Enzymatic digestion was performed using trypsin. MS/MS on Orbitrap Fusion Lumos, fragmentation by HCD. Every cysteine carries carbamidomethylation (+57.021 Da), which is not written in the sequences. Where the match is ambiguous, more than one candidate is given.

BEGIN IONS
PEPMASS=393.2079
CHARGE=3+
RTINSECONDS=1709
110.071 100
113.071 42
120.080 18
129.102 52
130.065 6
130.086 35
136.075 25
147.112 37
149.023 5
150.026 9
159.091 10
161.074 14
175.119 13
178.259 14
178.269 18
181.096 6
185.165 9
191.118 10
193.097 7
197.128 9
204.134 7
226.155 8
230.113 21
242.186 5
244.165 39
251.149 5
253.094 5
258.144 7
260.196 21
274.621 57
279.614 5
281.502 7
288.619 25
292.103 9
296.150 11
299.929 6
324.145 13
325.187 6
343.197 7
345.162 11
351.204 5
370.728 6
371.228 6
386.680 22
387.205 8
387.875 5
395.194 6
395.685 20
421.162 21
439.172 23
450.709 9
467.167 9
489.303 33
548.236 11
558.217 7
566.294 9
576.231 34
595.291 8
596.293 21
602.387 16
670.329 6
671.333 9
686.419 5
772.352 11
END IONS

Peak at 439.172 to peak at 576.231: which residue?
gap=137.059; residue=histidine (H); residue mass=137.059

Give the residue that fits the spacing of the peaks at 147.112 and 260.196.
The difference is 113.084, which corresponds to leucine or isoleucine (L/I), residue mass 113.084.

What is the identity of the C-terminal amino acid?
K, that is, lysine.

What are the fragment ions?
147.112 y1 +K, 260.196 y2 +I, 489.303 y4 +TQ, 602.387 y5 +L, 324.145 b2 +HW, 439.172 b3 +D, 576.231 b4 +H, 288.619 b4²⁺, 345.162 b5²⁺ +L, 395.685 b6²⁺ +T, 129.102 y1-H2O, 130.086 y1-NH3, 242.186 y2-H2O, 371.228 y3-NH3, 421.162 b3-H2O, 558.217 b4-H2O, 279.614 b4-H2O²⁺, 772.352 b6-H2O, 386.680 b6-H2O²⁺, 450.709 b7-H2O²⁺, 296.150 a2, 548.236 a4, 387.205 p-H2O³⁺, 230.113 internal TQ, 251.149 internal HL, 253.094 internal DH, 325.187 internal LTQ-H2O, 343.197 internal LTQ, 110.071 imm. H, 159.091 imm. W

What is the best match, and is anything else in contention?
HWDHLTQIK
Conf.: 99%
Not ruled out: none close

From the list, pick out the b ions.
b2, b3, b4, b5 and b6.